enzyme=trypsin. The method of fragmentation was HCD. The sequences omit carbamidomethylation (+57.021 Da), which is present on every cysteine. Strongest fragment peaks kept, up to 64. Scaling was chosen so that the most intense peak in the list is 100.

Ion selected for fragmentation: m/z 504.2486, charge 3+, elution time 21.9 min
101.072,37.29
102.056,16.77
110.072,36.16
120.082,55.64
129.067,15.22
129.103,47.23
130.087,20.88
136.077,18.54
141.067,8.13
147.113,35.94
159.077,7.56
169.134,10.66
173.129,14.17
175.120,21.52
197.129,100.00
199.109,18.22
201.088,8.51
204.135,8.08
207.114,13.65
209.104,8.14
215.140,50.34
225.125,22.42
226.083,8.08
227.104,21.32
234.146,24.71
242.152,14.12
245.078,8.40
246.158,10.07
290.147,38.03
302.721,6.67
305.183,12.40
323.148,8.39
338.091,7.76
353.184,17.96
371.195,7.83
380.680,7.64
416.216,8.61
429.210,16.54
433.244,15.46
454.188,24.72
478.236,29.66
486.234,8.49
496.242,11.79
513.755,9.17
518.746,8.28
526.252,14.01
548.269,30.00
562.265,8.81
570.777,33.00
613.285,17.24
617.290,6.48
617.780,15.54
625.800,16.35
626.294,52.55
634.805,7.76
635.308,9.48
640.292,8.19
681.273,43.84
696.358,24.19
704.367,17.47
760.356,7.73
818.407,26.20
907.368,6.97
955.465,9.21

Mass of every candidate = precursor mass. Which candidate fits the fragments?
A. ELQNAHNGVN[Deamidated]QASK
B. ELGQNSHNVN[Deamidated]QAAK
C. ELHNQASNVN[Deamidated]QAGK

Best fit: A

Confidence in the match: 95%
Fragment assignments: y1 147.113, y2 234.146, y3 305.183, y4 433.244, y5 548.269, y7 704.367, y8 818.407, y9 955.465, y9 2+ 478.236, y10 2+ 513.755, y11 2+ 570.777, y12 2+ 634.805, b3 371.195, y1-H2O 129.103, y1-NH3 130.087, y4-NH3 416.216, y11-NH3 2+ 562.265, y12-H2O 2+ 625.800, y12-NH3 2+ 626.294, b2-H2O 225.125, b3-H2O 353.184, a1 102.056, a2 215.140, AS-H2O internal 141.067, AS internal 159.077, AH internal 209.104, LQ internal 242.152, NAH internal 323.148, Imm-Q 101.072, Imm-H 110.072, y12 2+ isotope 635.308